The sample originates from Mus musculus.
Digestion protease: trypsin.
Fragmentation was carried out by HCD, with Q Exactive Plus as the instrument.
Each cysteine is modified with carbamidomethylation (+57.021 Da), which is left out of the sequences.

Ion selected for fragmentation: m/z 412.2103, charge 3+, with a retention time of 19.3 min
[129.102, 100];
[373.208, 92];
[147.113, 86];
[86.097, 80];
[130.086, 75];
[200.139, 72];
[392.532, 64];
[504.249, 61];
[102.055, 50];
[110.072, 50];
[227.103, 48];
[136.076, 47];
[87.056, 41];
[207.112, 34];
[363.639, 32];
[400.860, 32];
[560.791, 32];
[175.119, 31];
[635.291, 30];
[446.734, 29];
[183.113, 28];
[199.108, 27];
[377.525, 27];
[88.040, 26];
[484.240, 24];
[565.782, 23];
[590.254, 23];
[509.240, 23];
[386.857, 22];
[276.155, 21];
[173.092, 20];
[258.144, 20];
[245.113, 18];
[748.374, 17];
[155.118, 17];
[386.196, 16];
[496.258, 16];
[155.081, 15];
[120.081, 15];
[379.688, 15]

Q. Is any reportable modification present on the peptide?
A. No reportable modification.

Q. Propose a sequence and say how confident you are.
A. NLDRPHEPEK
ID confidence: 99%
Runners-up: none close

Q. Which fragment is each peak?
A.
| m/z | ion |
|---|---|
| 129.102 | y(1)-H2O |
| 373.208 | y(3) |
| 147.113 | y(1) |
| 86.097 | immonium L/I |
| 130.086 | y(1)-NH3 |
| 200.139 | a(2) |
| 504.249 | y(8) 2+ |
| 102.055 | immonium E |
| 110.072 | immonium H |
| 227.103 | int. EP |
| 87.056 | a(1) |
| 560.791 | y(9) 2+ |
| 446.734 | y(7) 2+ |
| 199.108 | int. EP-CO |
| 88.040 | immonium D |
| 484.240 | y(4)-H2O |
| 590.254 | int. PHEPE |
| 276.155 | y(2) |
| 258.144 | y(2)-H2O |

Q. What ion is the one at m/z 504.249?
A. The peak at m/z 504.249 is y(8) 2+: the last 8 residues (DRPHEPEK), charge 2+.

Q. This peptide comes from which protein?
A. Actin-binding protein WASF1 (Wasf1, Q8R5H6), residues 183 to 192.